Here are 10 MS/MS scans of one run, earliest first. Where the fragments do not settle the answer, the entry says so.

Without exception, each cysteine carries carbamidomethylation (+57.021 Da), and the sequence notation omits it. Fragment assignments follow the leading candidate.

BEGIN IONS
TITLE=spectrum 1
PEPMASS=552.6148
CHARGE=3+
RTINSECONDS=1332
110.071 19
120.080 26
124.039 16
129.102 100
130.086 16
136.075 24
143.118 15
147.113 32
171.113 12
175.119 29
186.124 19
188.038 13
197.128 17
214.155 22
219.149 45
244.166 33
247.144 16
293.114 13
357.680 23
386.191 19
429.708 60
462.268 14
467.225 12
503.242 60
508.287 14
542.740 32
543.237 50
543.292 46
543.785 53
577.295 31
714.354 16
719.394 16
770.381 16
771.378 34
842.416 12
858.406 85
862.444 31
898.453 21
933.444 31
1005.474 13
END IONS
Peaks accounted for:
147.113	y1
719.394	y6
186.124	b2
129.102	y1-H2O
130.086	y1-NH3
136.075	immonium Y
Best candidate: GKYELAQM(+15.99)SVEEKK [60%]
Likely interfering peptide: VFSGHDISSR, 2+, precursor 552.78. Ions: y1 175.119, b2 247.144, y4 462.268, y5 577.295, y6 714.354, y7 771.378, y8 858.406, y9 1005.474

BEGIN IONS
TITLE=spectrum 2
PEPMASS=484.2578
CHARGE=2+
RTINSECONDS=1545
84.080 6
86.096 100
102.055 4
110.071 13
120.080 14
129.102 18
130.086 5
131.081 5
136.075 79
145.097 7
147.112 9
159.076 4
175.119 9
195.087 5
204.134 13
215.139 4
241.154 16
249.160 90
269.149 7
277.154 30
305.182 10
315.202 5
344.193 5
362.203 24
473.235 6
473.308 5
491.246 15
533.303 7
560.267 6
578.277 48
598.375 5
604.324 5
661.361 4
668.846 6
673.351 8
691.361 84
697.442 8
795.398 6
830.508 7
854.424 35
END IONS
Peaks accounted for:
147.112	y1
204.134	y2
305.182	y3
362.203	y4
491.246	y5
578.277	y6
691.361	y7
854.424	y8
277.154	b2
129.102	y1-H2O
130.086	y1-NH3
344.193	y4-H2O
473.235	y5-H2O
560.267	y6-H2O
673.351	y7-H2O
249.160	a2
131.081	internal GT-CO
159.076	internal GT
84.080	immonium K-NH3
86.096	immonium L/I
102.055	immonium E
136.075	immonium Y
Best candidate: IYLSEGTGK [99%]
Cleavages seen: 8 of 8
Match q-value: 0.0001

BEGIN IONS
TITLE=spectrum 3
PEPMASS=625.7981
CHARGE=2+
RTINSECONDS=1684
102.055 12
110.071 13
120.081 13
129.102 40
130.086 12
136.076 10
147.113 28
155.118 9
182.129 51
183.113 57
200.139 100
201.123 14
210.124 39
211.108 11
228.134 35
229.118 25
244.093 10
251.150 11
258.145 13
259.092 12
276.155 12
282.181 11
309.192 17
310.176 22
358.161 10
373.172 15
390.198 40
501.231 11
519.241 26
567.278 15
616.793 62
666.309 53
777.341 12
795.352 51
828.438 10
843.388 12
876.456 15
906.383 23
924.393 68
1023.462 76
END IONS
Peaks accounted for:
147.113	y1
276.155	y2
390.198	y3
519.241	y4
666.309	y5
795.352	y6
924.393	y7
1023.462	y8
228.134	b2
129.102	y1-H2O
130.086	y1-NH3
258.145	y2-H2O
373.172	y3-NH3
501.231	y4-H2O
777.341	y6-H2O
906.383	y7-H2O
210.124	b2-H2O
211.108	b2-NH3
309.192	b3-H2O
310.176	b3-NH3
567.278	b5-H2O
843.388	b7-H2O
200.139	a2
616.793	parent-H2O++
201.123	internal VE-CO
229.118	internal VE
244.093	internal EN
259.092	internal EE
358.161	internal VEE
102.055	immonium E
120.081	immonium F
Best candidate: QVVEEFENEK [99%]
Cleavages seen: 8 of 9
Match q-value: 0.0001

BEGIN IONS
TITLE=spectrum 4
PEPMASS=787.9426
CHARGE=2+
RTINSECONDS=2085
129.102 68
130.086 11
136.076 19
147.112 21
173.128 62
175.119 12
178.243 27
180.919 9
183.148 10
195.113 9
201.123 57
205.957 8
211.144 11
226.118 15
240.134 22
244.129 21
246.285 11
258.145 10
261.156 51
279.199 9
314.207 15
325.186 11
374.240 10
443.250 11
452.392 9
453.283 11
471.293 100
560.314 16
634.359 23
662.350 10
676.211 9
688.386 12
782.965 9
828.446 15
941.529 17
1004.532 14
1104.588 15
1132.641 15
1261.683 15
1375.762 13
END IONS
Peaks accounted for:
147.112	y1
261.156	y2
374.240	y3
471.293	y4
634.359	y5
1004.532	y8
1132.641	y9
1261.683	y10
201.123	b2
314.207	b3
443.250	b4
828.446	b7
941.529	b8
1104.588	b9
129.102	y1-H2O
130.086	y1-NH3
244.129	y2-NH3
453.283	y4-H2O
173.128	a2
183.148	internal PL-CO
211.144	internal PL
240.134	internal EK-H2O
258.145	internal EK
325.186	internal PLN
136.076	immonium Y
Best candidate: SILEKEQLYPLNK [99%]
Cleavages seen: 10 of 12
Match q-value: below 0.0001

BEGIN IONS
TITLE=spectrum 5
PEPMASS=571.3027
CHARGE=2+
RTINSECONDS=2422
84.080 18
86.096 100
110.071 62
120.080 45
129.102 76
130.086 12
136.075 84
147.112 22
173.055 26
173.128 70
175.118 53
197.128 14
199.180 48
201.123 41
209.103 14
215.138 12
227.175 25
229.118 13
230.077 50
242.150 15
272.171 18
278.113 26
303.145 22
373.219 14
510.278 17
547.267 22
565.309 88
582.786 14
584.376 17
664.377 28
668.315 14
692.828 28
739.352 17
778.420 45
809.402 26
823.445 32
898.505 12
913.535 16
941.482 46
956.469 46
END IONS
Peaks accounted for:
175.118	y1
565.309	y5
664.377	y6
778.420	y7
941.482	y8
201.123	b2
173.128	a2
278.113	internal YN
86.096	immonium L/I
120.080	immonium F
136.075	immonium Y
Best candidate: SLYNVGSVFR [99%]
Cleavages seen: 5 of 9
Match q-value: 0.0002

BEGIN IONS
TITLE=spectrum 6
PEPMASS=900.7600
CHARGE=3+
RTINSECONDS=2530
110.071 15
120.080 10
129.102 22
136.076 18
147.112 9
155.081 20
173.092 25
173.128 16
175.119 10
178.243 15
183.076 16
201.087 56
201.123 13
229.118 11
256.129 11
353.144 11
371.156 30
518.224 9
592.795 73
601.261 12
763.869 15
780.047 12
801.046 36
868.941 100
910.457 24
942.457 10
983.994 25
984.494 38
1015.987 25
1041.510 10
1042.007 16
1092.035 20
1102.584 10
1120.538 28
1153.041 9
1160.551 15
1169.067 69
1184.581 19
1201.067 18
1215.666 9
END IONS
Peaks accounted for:
175.119	y1
1184.581	y10
592.795	y10++
763.869	y13++
868.941	y15++
942.457	y16++
1015.987	y17++
1201.067	y21++
801.046	y21+++
201.087	b2
910.457	y16-CH4SO++
983.994	y17-CH4SO++
1169.067	y21-CH4SO++
183.076	b2-H2O
173.092	a2
155.081	internal PG
256.129	internal PGT
371.156	internal PGTD
518.224	internal PGTDF
120.080	immonium F
136.076	immonium Y
984.494	y17-CH4SO++ isotope
Best candidate: EAVPGTDFM(+15.99)PLQVDYREQYAAAGR [90%]
Cleavages seen: 8 of 23
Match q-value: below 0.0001

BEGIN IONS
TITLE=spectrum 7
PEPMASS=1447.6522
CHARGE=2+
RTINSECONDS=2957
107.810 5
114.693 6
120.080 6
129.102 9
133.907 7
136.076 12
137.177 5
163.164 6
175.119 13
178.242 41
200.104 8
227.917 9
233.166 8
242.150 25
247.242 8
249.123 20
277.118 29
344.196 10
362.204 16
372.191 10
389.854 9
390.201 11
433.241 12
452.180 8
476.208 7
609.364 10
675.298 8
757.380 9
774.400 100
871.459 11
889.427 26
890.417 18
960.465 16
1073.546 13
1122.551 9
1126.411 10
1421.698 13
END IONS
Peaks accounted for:
362.204	y3
433.241	y4
889.427	y8
960.465	y9
1073.546	y10
277.118	b2
390.201	b3
129.102	y1-H2O
344.196	y3-H2O
372.191	b3-H2O
249.123	a2
120.080	immonium F
136.076	immonium Y
Best candidate: EFIQANYTGYDGDAEFLAEPTEATNK [90%]
Cleavages seen: 7 of 25
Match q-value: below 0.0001

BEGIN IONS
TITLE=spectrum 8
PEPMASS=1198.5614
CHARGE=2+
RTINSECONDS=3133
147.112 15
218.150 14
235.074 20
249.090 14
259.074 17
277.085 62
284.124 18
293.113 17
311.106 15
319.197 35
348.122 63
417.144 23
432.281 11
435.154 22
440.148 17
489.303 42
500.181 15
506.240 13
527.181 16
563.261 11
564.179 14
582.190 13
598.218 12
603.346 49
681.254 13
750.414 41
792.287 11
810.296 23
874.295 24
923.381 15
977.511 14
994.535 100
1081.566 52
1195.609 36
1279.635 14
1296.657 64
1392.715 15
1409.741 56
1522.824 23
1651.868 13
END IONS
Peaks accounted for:
147.112	y1
218.150	y2
319.197	y3
432.281	y4
489.303	y5
603.346	y6
750.414	y7
994.535	y9
1081.566	y10
1195.609	y11
1296.657	y12
1409.741	y13
1522.824	y14
1651.868	y15
277.085	b2
348.122	b3
435.154	b4
582.190	b5
874.295	b7
977.511	y9-NH3
1279.635	y12-NH3
1392.715	y13-NH3
259.074	b2-H2O
284.124	b3-CH4SO
417.144	b4-H2O
564.179	b5-H2O
681.254	b6-CH4SO
810.296	b7-CH4SO
923.381	b8-CH4SO
249.090	a2
235.074	internal SM(+15.99)
293.113	internal YE
311.106	internal M(+15.99)Y
440.148	internal M(+15.99)YE
506.240	internal PFFN
527.181	internal SM(+15.99)YE
563.261	internal PFFNG
Best candidate: M(+15.99)EASM(+15.99)YEILTNSPFFNGLTAK [99%]
Cleavages seen: 18 of 20
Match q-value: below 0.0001

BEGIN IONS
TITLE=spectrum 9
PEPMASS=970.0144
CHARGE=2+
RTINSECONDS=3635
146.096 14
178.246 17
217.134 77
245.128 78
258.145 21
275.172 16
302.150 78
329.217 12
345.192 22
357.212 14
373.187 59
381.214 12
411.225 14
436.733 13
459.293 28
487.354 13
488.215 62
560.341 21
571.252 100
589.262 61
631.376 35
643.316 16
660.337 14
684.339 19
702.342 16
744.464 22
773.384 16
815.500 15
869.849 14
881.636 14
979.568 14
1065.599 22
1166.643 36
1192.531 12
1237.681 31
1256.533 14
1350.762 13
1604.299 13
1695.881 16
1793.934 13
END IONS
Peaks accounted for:
1065.599	y10
1166.643	y11
1237.681	y12
302.150	b2
702.342	b6
773.384	b7
684.339	b6-H2O
Best candidate: (+42.01)-MKTTPTATAQTAFLLSSK [60%]

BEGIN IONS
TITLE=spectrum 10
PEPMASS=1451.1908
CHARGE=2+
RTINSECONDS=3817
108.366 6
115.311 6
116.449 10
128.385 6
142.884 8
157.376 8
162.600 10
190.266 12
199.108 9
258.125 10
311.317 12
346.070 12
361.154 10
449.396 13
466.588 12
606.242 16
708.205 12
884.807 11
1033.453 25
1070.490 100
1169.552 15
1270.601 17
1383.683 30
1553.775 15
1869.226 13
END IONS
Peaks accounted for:
1070.490	b9
1270.601	b11
1383.683	b12
Best candidate: LNEQRGEQDISLFDGDLNIHANM(+15.99)AGK [60%]

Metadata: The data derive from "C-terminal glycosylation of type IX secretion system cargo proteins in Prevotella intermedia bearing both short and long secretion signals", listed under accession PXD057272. The sample was obtained from Prevotella intermedia ATCC 25611 = DSM 20706. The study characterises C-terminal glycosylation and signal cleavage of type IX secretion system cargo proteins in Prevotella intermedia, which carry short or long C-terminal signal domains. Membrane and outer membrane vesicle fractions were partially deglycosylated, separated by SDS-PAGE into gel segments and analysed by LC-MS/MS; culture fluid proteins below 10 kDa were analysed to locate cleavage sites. Experimental condition: strain: ATCC 25611; medium: brain-heart infusion and tryptic soy broth with hemin, vitamin K and cysteine; time: 24 h growth. The peptides come from proteins digested with trypsin. Data acquired on Orbitrap Fusion Lumos.